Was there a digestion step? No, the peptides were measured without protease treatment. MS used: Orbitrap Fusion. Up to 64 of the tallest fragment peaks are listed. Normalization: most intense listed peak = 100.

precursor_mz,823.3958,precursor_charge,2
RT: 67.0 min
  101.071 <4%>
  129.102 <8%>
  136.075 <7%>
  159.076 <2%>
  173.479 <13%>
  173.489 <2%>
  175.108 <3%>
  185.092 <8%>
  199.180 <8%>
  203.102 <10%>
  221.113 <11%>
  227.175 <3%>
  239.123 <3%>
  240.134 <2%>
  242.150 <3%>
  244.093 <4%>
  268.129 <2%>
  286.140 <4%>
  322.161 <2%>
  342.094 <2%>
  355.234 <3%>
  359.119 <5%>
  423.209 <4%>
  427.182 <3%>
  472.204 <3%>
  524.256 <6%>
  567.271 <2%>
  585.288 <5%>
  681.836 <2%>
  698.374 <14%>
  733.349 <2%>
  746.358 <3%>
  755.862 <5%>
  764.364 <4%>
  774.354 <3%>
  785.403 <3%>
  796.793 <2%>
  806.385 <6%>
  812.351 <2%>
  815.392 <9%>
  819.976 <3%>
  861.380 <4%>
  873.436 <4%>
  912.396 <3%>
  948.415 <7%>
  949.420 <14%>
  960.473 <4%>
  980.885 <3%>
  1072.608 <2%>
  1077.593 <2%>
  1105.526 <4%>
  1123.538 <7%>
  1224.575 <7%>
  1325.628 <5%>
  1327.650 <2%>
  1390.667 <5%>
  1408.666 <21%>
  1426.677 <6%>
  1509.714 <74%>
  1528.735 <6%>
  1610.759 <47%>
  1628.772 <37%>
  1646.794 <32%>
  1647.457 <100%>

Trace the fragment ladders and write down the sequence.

The precursor at m/z 823.3958, charge 2+, has a neutral mass of 1644.777 Da.

Series: y; read from: C-terminus; start: water plus a proton (19.018):
y2 221.113: +202.095 = maybe A + M, or C + V, or T + T; order not shown
y3 322.161: +101.048 = T
y4 423.209: +101.048 = T
y5 524.256: +101.047 = T
y7 774.354: +250.098 = maybe S + Y; order not shown
y8 861.380: +87.026 = S
y9 948.415: +87.035 = S
Delta (MH+ - last y): 697.37 = a gap, not read here

b series (read from the N-terminus; start 1.007, a proton):
b2 227.175: +226.168 = possibly L/I + L/I
b3 355.234: +128.059 = Q
b5 585.288: +230.054 = possibly D + D
b6 698.374: +113.086 = L/I
b7 785.403: +87.029 = S

The steps fix [226.168]Q[230.054]LSS[250.098]TTT[202.095], where a mass stands for residues that they leave open. Leu and Ile weigh the same, so both are written L.

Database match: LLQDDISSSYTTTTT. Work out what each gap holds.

Gap 226.168 -> LL (226.168)
Gap 230.054 -> DD (230.054)
Gap 250.098 -> SY (250.095)
Gap 202.095 -> TT (202.095)
Calculated mass 1644.773 Da; observed 1644.777 Da.

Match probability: 0.99
Interpreted peaks:
101.07	immonium Q
136.08	immonium Y
199.18	a2
203.10	y2-H2O
221.11	y2
227.18	b2
322.16	y3
355.23	b3
359.12	int QDD
423.21	y4
472.20	int LQDD
524.26	y5
585.29	b5
698.37	b6
774.35	y7
785.40	b7
861.38	y8
948.42	y9